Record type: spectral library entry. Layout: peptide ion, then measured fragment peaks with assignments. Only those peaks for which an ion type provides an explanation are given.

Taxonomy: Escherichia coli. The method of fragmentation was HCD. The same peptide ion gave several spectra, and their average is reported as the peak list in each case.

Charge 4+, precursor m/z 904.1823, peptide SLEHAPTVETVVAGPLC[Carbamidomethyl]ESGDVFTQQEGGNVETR
258.108:245 [internal-QE]
276.166:395 [y2]
371.174:85 [internal-PLC[Carbamidomethyl]]
405.209:323 [y3]
504.277:131 [y4]
524.259:474 [b10-H2O++]
533.264:242 [b10++]
538.262:363 [b5]
573.793:348 [b11-H2O++]
582.798:145 [b11++]
618.321:108 [y5]
675.342:192 [y6]
732.363:999 [y7]
736.362:104 [b7]
835.430:235 [b8]
861.405:712 [y8]
964.474:255 [b9]
972.440:154 [y9-NH3]
989.464:578 [y9]
1047.510:500 [b10-H2O]
1065.521:330 [b10]
1100.499:118 [y10-NH3]
1112.001:116 [y20++]
1117.522:288 [y10]
1140.512:112 [y21++]
1146.580:191 [b11-H2O]
1164.591:343 [b11]
1218.568:417 [y11]
1263.657:233 [b12]
1334.696:237 [b13]
1365.638:370 [y12]
1391.717:221 [b14]
1464.703:119 [y13]
1636.754:103 [y15]
1723.788:137 [y16]
Match probability: 0.99